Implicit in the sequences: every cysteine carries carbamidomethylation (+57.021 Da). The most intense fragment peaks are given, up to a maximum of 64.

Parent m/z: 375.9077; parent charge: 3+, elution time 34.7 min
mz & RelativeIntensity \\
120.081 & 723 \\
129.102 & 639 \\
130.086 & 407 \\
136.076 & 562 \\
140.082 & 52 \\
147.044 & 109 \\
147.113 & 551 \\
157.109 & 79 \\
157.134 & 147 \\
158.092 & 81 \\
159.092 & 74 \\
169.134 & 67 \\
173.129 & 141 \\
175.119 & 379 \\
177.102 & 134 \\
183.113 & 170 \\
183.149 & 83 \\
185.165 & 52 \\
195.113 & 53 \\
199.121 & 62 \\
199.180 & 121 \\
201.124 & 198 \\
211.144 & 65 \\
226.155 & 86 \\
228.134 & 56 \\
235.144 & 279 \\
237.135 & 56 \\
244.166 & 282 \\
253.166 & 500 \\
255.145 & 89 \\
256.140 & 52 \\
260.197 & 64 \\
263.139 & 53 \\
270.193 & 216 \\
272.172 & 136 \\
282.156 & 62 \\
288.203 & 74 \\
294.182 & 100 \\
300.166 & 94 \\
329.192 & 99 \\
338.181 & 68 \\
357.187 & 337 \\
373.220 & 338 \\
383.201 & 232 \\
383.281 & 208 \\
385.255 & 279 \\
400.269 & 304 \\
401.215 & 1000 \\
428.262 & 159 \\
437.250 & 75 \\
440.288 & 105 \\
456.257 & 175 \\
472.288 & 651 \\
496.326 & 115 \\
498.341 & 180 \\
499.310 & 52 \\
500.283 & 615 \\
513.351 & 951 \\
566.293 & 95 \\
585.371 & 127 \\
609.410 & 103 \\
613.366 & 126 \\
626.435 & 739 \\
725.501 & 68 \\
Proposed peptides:
1) [Acetyl]-RTTVLIRPK, 80%
Fragment assignments: [(129.10, "y1-H2O"), (130.09, "y1-NH3"), (147.11, "y1"), (173.13, "internal-TV-CO"), (183.11, "internal-TV-H2O"), (199.12, "b1"), (201.12, "internal-TV"), (226.16, "y2-H2O"), (244.17, "y2"), (270.19, "internal-IR"), (272.17, "a2"), (282.16, "b2-H2O"), (300.17, "b2"), (373.22, "a3"), (383.20, "b3-H2O"), (400.27, "y3"), (401.22, "b3"), (472.29, "a4"), (496.33, "y4-NH3"), (500.28, "b4"), (513.35, "y4"), (585.37, "a5"), (609.41, "y5-NH3"), (613.37, "b5"), (626.44, "y5"), (725.50, "y6")]

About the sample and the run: Digestion: trypsin. Run on Q Exactive.